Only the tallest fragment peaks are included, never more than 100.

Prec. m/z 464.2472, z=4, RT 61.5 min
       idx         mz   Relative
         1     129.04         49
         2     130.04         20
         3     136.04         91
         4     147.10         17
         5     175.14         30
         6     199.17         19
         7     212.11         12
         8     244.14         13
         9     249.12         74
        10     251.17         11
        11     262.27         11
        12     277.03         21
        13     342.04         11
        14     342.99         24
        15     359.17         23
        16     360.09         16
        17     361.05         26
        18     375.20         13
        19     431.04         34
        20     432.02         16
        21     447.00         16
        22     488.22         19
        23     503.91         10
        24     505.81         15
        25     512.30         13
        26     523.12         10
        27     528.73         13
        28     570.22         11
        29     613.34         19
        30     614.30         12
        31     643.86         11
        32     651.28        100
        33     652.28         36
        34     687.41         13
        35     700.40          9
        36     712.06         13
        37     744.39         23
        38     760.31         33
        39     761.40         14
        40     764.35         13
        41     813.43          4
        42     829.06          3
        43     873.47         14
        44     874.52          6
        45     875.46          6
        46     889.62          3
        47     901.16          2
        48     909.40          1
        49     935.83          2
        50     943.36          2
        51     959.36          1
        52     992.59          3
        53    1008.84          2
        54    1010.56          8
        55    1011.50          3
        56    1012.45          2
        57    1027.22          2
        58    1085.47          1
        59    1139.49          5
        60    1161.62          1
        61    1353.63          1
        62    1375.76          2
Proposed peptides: {"GVIPNSFEHIFTHISR": "confident, 99%"}
Modified residues: none
Calculated mass: 1852.9584 Da
Error: +0.7 ppm
Share of listed intensity explained: 30%
Cleavages seen: 11 of 15
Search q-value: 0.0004
Precursor neutral mass: 1852.960 Da
What each peak is: 129.04 a2, 175.14 y1, 244.14 y2-H2O, 262.27 y2, 375.20 y3, 505.81 y8++, 512.30 y4, 570.22 y9++, 613.34 y5, 643.86 y10++, 687.41 y11++ or a7, 744.39 y12++, 760.31 y6, 761.40 y6 isotope, 873.47 y7, 874.52 y7 isotope, 992.59 y8-H2O, 1010.56 y8, 1011.50 y8 isotope, 1139.49 y9

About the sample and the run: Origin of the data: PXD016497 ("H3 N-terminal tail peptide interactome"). The sample under study is from Xenopus laevis. Sample conditions: material: egg extract; extract: biotinylated H3.3 N-terminal tail peptide pull-down, streptavidin beads. Proteins were proteolysed with trypsin. MS/MS on Orbitrap Fusion, fragmentation by HCD. Fragment tolerance: 0.5 m/z.